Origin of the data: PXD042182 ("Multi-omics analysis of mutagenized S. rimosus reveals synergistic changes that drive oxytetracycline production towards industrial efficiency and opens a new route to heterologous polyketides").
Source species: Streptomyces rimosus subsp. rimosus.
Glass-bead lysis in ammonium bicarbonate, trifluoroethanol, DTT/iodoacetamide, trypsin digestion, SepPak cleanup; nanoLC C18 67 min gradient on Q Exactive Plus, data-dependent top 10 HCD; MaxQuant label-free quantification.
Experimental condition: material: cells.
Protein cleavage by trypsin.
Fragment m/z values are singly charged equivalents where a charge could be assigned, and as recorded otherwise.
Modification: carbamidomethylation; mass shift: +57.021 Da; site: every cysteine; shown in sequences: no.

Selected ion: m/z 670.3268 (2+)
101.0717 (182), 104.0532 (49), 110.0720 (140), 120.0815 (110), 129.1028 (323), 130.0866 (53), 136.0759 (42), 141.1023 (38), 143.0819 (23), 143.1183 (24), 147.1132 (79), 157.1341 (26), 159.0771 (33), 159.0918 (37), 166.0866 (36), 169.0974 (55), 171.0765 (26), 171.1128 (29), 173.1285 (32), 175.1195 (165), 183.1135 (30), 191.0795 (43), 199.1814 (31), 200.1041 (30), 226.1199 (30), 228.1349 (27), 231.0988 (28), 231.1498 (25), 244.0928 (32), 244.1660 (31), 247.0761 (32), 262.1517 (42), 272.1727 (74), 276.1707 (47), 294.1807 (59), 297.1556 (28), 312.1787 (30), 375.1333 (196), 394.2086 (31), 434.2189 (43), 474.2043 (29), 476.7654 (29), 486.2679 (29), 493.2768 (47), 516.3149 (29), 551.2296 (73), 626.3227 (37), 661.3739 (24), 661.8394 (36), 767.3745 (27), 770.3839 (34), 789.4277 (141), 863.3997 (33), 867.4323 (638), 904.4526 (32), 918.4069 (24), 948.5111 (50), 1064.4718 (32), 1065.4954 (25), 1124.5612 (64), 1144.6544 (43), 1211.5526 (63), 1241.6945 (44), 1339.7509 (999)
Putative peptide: KFCDPAQAQFK, probability 0.99
Elemental formula: C60H90N16O17S
Monoisotopic mass: 1338.6391 Da
Precursor mass error: -0.0 ppm
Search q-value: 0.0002
Protein match: Small secreted protein (SRIMR7_17670, A0ABY3Z363)
Position in protein: 42-52
Protein's organism: Streptomyces rimosus
Ion assignments: 101.0717: imm Q; 120.0815: imm F; 129.1028: y_1-H2O; 130.0866: y_1-NH3; 147.1132: y_1; 276.1707: b_2; 294.1807: y_2; 493.2768: y_4; 551.2296: b_4; 789.4277: y_7; 904.4526: y_8; 918.4069: b_8; 1064.4718: y_9; 1211.5526: y_10